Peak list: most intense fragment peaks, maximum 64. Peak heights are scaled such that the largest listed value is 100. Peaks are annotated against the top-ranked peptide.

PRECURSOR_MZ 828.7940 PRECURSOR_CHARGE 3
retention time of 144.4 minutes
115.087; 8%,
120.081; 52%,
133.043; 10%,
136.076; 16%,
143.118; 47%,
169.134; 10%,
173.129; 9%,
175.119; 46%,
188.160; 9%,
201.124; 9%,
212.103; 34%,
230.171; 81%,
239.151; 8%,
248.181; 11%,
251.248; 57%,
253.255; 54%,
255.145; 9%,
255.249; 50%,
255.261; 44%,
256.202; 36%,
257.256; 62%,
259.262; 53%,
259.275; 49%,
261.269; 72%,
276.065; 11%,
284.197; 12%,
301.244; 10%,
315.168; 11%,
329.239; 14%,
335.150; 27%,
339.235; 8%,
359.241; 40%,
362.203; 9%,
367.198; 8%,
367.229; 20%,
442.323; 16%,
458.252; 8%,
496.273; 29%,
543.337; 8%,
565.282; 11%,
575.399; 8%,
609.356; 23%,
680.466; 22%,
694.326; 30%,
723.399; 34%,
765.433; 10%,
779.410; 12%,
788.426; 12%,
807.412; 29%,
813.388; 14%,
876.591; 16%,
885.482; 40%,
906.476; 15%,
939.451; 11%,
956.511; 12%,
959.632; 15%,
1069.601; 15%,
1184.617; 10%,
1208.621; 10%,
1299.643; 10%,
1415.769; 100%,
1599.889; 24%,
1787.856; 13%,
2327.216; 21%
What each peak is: 136.08 is immonium Y; 175.12 is y1; 230.17 is intact tag; 301.24 is a1; 315.17 is NIS internal; 329.24 is b1; 359.24 is y3; 442.32 is b2; 680.47 is b4-NH3; 788.43 is y7; 876.59 is b6-NH3; 885.48 is y8; 956.51 is y9; 1069.60 is y10; 1184.62 is y11; 1299.64 is y12; 1415.77 is b10; 1599.89 is b12; 1787.86 is y16
Peptide call: [TMT6plex]-VIVRPVYEDDLAPNISDALR (prob. 99%)
Formula: C108[13C]4H183N28[15N]O34
Mass error: +0.6 ppm
Intensity explained: 32%
Cleavages seen: 11 of 19
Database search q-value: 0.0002
Source protein: Uncharacterized protein (MGAL_10B021921, A0A8B6EXQ9)
Residues whose order the peaks leave open: V3-R4, P5-E8, N14-D17, A18-L19

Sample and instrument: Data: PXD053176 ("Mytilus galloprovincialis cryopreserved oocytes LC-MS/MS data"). Source organism: Mytilus galloprovincialis. Experimental condition: material: oocytes; multiplexed conditions: seawater control, DMSO 1.5 M, ethylene glycol 1.5 M, each cryoprotectant with flash freezing or monitored slow freezing; fraction: 6. Enzyme used for proteolysis: trypsin. What were the spectra measured on? LTQ Orbitrap Elite.